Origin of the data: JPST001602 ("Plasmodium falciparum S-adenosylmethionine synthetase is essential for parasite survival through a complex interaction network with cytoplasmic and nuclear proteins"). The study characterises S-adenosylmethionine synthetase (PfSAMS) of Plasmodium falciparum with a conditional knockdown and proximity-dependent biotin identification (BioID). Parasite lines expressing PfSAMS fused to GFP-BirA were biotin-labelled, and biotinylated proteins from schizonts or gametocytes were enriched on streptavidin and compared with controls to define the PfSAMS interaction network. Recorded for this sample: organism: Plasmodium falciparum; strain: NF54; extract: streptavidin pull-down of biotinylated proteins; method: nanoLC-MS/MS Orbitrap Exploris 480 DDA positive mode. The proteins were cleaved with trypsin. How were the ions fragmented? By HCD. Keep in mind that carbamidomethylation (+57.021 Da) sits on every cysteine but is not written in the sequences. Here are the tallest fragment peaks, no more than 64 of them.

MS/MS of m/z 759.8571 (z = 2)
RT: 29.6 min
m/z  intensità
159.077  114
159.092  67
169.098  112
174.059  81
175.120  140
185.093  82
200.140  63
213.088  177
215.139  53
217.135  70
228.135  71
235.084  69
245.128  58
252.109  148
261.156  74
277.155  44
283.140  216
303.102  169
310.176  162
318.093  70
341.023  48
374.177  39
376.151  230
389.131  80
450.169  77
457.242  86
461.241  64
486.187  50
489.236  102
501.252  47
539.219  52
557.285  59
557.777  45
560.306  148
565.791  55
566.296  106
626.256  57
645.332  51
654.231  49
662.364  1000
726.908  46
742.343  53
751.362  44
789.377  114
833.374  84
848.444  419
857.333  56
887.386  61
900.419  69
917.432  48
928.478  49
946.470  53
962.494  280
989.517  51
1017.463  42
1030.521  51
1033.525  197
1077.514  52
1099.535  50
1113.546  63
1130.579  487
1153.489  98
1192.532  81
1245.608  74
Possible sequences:
* ASDDPANWPYNLR | 99%
PTMs: none | Theoretical neutral mass: 1517.6899 Da | Precursor error: +6.4 ppm | Explained intensity: 55% | Bond coverage: 8 of 12 | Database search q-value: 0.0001 | Observed mass: 1517.700 Da
Fragment annotation: 159.077 [b_2] | 159.092 [imm. W] | 169.098 [internal PA] | 175.120 [y_1] | 185.093 [internal DP-CO] | 200.140 [internal NL-CO] | 213.088 [internal DP] | 228.135 [internal NL] | 283.140 [internal PAN] | 318.093 [internal SDD] | 389.131 [b_4] | 486.187 [b_5] | 557.285 [y_9-NH3 2+] | 565.791 [y_9 2+] | 645.332 [y_5-NH3] | 662.364 [y_5] | 848.444 [y_6] | 962.494 [y_7] | 1033.525 [y_8] | 1113.546 [y_9-NH3] | 1130.579 [y_9] | 1245.608 [y_10]